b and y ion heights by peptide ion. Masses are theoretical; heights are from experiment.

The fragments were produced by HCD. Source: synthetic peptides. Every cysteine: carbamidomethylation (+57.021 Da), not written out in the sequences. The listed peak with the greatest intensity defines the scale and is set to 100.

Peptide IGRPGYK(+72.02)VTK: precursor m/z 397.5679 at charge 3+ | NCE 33
• peak(147.113, 34) y1
• peak(171.113, 2) b2
• peak(248.160, 55) y2
• peak(327.214, 6) b3
• peak(347.229, 12) y3
• peak(422.737, 3) b7²⁺
• peak(432.745, 12) y7²⁺
• peak(481.288, 5) b5
• peak(510.795, 3) y8²⁺
• peak(539.306, 100) y9²⁺
• peak(547.345, 9) y4
• peak(644.352, 5) b6
• peak(710.408, 2) y5
• peak(767.430, 4) y6
• peak(844.468, 3) b7
• peak(864.483, 19) y7

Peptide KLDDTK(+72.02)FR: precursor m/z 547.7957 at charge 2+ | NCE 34
• peak(175.119, 29) y1
• peak(242.186, 6) b2
• peak(322.187, 5) y2
• peak(357.213, 8) b3
• peak(472.240, 5) b4
• peak(522.303, 6) y3
• peak(623.351, 34) y4
• peak(738.378, 25) y5
• peak(853.405, 100) y6
• peak(966.489, 87) y7

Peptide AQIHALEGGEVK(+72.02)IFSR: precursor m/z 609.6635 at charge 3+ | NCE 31
• peak(175.119, 26) y1
• peak(200.103, 12) b2
• peak(261.655, 5) y4²⁺
• peak(262.151, 28) y2
• peak(313.187, 3) b3
• peak(361.713, 12) y5²⁺
• peak(409.219, 69) y3
• peak(439.230, 1) b9²⁺
• peak(450.246, 10) b4
• peak(503.751, 5) b10²⁺
• peak(521.283, 20) b5
• peak(522.303, 100) y4
• peak(553.285, 1) b11²⁺
• peak(634.367, 17) b6
• peak(653.344, 4) b12²⁺
• peak(653.854, 1) y11²⁺
• peak(722.420, 100) y5
• peak(763.410, 19) b7
• peak(820.431, 5) b8
• peak(821.488, 22) y6
• peak(877.453, 14) b9
• peak(878.473, 8) y15²⁺
• peak(950.531, 2) y7
• peak(1006.495, 51) b10
• peak(1064.573, 2) y9
• peak(1105.564, 20) b11
• peak(1193.616, 2) y10
• peak(1305.680, 3) b12
• peak(1306.700, 2) y11
• peak(1418.764, 1) b13

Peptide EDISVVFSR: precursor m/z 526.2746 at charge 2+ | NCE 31
• peak(175.119, 27) y1
• peak(245.077, 45) b2
• peak(254.648, 1) y4²⁺
• peak(262.151, 11) y2
• peak(304.182, 1) y5²⁺
• peak(358.161, 7) b3
• peak(409.219, 42) y3
• peak(445.193, 4) b4
• peak(508.288, 100) y4
• peak(544.261, 1) b5
• peak(607.356, 35) y5
• peak(694.388, 92) y6
• peak(790.398, 1) b7
• peak(807.472, 16) y7
• peak(922.499, 4) y8

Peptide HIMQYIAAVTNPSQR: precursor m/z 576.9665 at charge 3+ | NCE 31
• peak(175.119, 81) y1
• peak(251.150, 12) b2
• peak(255.628, 2) b4²⁺
• peak(303.178, 34) y2
• peak(337.160, 12) b5²⁺
• peak(390.210, 15) y3
• peak(393.702, 17) b6²⁺
• peak(401.214, 3) y7²⁺
• peak(429.221, 8) b7²⁺
• peak(487.262, 43) y4
• peak(510.249, 32) b4
• peak(514.273, 15) b9²⁺
• peak(564.797, 6) b10²⁺
• peak(601.305, 56) y5
• peak(670.345, 9) b12²⁺
• peak(673.313, 51) b5
• peak(702.353, 100) y6
• peak(713.861, 4) b13²⁺
• peak(786.397, 24) b6
• peak(801.421, 34) y7
• peak(857.434, 14) b7
• peak(872.458, 33) y8
• peak(928.471, 22) b8
• peak(943.496, 35) y9
• peak(1027.539, 12) b9

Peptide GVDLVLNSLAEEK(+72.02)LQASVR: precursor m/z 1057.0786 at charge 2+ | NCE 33
• peak(157.097, 15) b2
• peak(175.119, 25) y1
• peak(272.124, 67) b3
• peak(274.187, 33) y2
• peak(361.219, 21) y3
• peak(385.208, 53) b4
• peak(432.257, 25) y4
• peak(484.277, 21) b5
• peak(560.315, 22) y5
• peak(597.361, 5) b6
• peak(673.399, 25) y6
• peak(777.425, 3) b14²⁺
• peak(798.436, 3) b8
• peak(873.515, 27) y7
• peak(979.034, 6) y17²⁺
• peak(1002.558, 39) y8
• peak(1131.600, 53) y9
• peak(1202.638, 100) y10
• peak(1315.722, 43) y11
• peak(1402.754, 61) y12
• peak(1516.797, 83) y13
• peak(1629.881, 83) y14
• peak(1728.949, 13) y15

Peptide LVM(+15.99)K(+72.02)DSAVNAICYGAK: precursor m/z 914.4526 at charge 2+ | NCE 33
• peak(147.113, 41) y1
• peak(213.160, 99) b2
• peak(218.150, 23) y2
• peak(275.171, 77) y3
• peak(360.195, 100) b3
• peak(438.235, 100) y4
• peak(560.311, 9) b4
• peak(675.338, 27) b5
• peak(762.370, 8) b6
• peak(833.407, 18) b7
• peak(1117.556, 7) b10

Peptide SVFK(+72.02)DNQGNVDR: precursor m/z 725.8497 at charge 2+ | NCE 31
• peak(175.119, 33) y1
• peak(187.108, 47) b2
• peak(290.146, 20) y2
• peak(334.176, 8) b3
• peak(389.214, 13) y3
• peak(446.214, 1) b7²⁺
• peak(503.257, 9) y4
• peak(534.292, 4) b4
• peak(559.265, 12) y9²⁺
• peak(560.279, 47) y5
• peak(632.799, 20) y10²⁺
• peak(649.319, 2) b5
• peak(688.337, 17) y6
• peak(763.362, 1) b6
• peak(802.380, 45) y7
• peak(891.421, 1) b7
• peak(917.407, 100) y8
• peak(948.442, 1) b8
• peak(1062.485, 1) b9
• peak(1117.523, 36) y9
• peak(1161.553, 1) b10
• peak(1264.592, 35) y10

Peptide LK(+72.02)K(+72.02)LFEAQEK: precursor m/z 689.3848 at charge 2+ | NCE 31
• peak(147.113, 47) y1
• peak(276.155, 19) y2
• peak(314.207, 100) b2
• peak(404.214, 28) y3
• peak(452.263, 1) b6²⁺
• peak(475.251, 43) y4
• peak(514.324, 42) b3
• peak(604.294, 16) y5
• peak(616.332, 2) b9²⁺
• peak(627.408, 1) b4
• peak(632.843, 17) y9²⁺
• peak(751.362, 58) y6
• peak(774.476, 1) b5
• peak(864.446, 66) y7
• peak(974.556, 5) b7
• peak(1064.562, 93) y8
• peak(1102.614, 3) b8
• peak(1264.678, 11) y9